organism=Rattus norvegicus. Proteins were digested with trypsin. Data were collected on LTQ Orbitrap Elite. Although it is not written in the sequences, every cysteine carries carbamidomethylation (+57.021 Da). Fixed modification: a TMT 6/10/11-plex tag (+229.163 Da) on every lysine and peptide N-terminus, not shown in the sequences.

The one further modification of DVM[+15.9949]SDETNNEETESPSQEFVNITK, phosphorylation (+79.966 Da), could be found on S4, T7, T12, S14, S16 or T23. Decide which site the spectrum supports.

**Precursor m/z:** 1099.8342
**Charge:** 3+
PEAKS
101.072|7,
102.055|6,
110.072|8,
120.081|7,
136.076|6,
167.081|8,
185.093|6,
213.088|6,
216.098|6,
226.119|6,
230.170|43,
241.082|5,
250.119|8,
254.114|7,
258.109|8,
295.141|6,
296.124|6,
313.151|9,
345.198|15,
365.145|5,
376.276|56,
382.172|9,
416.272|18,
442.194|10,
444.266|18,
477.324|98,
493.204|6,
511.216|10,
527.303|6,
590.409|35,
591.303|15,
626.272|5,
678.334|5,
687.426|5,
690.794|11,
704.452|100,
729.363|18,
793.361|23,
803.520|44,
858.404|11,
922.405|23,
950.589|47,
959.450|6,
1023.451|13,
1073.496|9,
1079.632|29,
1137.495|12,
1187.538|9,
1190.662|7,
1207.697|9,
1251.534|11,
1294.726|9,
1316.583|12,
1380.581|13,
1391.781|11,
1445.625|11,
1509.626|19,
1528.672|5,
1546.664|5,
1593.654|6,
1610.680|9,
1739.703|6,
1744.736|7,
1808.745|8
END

What is seen for b12 at 1610.680 and b13 at 1739.703 fits S14 and does not fit T12. Placement on S14 fits y9 at 1294.726 and y10 at 1391.781; placement on S16 does not. The fragment evidence, b7 at 1023.451, b10 at 1380.581 and b11 at 1509.626, agrees with S14 but not with T7. The peptide is DVM[+15.9949]SDETNNEETES[+79.9663]PSQEFVNITK, with the modification on S14.

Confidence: high, 98%
Matched peaks: 101.072 imm(Q), 102.055 imm(E), 120.081 imm(F), 167.081 int. PS-H2O, 185.093 int. PS, 216.098 int. TN, 230.170 tag ion, 258.109 int. QE, 295.141 int. PSQ-H2O, 313.151 int. PSQ, 345.198 b1, 376.276 y1, 416.272 a2, 442.194 int. PSQE, 444.266 b2, 477.324 y2, 527.303 b3-CH4SO, 590.409 y3, 591.303 b3, 678.334 b4, 687.426 y4-NH3, 704.452 y4, 729.363 b5-CH4SO, 793.361 b5, 803.520 y5, 858.404 b6-CH4SO, 922.405 b6, 950.589 y6, 959.450 y14²⁺, 1023.451 b7, 1073.496 b8-CH4SO, 1079.632 y7, 1137.495 b8, 1187.538 b9-CH4SO, 1190.662 y8-NH3, 1207.697 y8, 1251.534 b9, 1294.726 y9, 1316.583 b10-CH4SO, 1380.581 b10, 1391.781 y10, 1445.625 b11-CH4SO, 1509.626 b11, 1546.664 b12-CH4SO, 1593.654 b12-NH3, 1610.680 b12, 1739.703 b13, 1808.745 b14-H3PO4